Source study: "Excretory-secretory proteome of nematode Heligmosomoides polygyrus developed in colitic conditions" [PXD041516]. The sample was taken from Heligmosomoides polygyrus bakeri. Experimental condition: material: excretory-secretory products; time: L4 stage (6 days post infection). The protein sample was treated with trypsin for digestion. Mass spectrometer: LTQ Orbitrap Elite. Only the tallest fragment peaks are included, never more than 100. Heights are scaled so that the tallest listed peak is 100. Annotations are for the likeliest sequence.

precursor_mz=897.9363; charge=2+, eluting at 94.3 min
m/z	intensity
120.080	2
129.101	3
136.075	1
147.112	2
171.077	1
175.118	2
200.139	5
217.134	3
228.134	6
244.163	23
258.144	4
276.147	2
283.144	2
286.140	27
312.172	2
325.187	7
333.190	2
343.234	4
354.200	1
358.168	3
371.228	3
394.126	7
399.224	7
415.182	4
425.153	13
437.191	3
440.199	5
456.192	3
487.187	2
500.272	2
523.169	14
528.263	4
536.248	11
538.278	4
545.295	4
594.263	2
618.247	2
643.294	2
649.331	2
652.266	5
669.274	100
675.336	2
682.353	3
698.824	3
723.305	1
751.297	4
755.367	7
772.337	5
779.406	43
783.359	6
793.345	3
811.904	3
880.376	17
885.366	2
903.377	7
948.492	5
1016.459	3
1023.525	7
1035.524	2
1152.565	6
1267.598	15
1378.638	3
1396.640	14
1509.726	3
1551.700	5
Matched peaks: 147.112 is y1, 244.163 is y2, 343.234 is y3, 545.295 is y5, 682.353 is y6, 779.406 is y7, 1023.525 is y9, 1152.565 is y10, 1267.598 is y11, 1396.640 is y12, 698.824 is y12++, 1509.726 is y13, 755.367 is y13++, 811.904 is y14++, 286.140 is b3, 399.224 is b4, 528.263 is b5, 643.294 is b6, 772.337 is b7, 903.377 is b8, 1016.459 is b9, 1551.700 is b14, 129.101 is y1-H2O, 1378.638 is y12-H2O, 885.366 is b8-H2O, 258.144 is a3, 371.228 is a4, 500.272 is a5, 536.248 is int. PHSDV
Match: GDILEDEMLPHSDVPK, confident, 99%
Modified residues: none
Mass error: +4.2 ppm
Matched intensity: 48%
Cleavages seen: 13 of 15
From protein: DOMON domain-containing protein (HPBE_LOCUS22583, A0A183GIV5)
Protein positions: 138-153
Organism: Heligmosomoides polygyrus
Order not fixed by the main ion series: G1-D2, S12-D13